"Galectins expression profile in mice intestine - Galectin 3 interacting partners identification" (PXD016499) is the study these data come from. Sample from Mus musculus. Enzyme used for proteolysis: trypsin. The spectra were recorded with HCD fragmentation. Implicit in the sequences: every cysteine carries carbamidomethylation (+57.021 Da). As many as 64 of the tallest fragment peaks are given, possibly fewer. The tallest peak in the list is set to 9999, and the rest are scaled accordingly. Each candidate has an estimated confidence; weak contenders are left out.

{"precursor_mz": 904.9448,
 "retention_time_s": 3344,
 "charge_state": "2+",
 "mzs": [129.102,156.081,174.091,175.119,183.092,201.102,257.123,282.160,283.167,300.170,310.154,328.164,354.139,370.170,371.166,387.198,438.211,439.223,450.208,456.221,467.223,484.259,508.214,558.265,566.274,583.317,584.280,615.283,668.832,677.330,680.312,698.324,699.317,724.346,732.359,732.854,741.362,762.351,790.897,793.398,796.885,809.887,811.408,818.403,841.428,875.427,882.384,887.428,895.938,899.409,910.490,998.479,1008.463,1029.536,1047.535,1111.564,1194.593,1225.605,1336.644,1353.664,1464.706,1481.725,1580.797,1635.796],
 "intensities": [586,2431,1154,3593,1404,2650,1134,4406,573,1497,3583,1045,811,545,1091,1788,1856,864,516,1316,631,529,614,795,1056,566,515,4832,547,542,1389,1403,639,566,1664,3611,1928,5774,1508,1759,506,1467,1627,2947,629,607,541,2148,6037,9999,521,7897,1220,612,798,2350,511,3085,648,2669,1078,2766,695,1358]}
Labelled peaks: y1 +R (175.12), y3 +PD (387.20), y5 +GN (558.27), y6 +G (615.28), y7 +F (762.35), y8 +H (899.41), y8++ (450.21), y9 +V (998.48), y10 +I (1111.56), y11 +N (1225.61), y12 +Q (1353.66), y12++ (677.33), y13 +Q (1481.73), y13++ (741.36), y14 +V (1580.80), y14++ (790.90), b2 +[Acetyl]-WV (328.16), b3 +Q (456.22), b4 +Q (584.28), b5 +N (698.32), b6 +I (811.41), b8 +VH (1047.54), b9 +F (1194.59), y3-NH3 (370.17), y8-NH3 (882.38), y12-NH3 (1336.64), y13-NH3 (1464.71), y13-H2O++ (732.36), y13-NH3++ (732.85), b2-H2O (310.15), b3-H2O (438.21), b4-H2O (566.27), b5-H2O (680.31), b6-H2O (793.40), a1 (201.10), a2 (300.17), precursor-H2O++ (895.94), internal QQ (257.12), internal QQN (371.17)
Suggested sequence: [Acetyl]-WVQQNIVHFGGNPDR
Chance of being right: 85%
Other candidates: -
PTMs: acetylation on the N-terminus | Molecular formula: C81H117N25O23 | Calculated mass: 1807.8754 Da | Matched intensity: 76% | Backbone bonds with an ion: 12 of 14 | Species: Mus musculus | Measured neutral mass: 1807.875 Da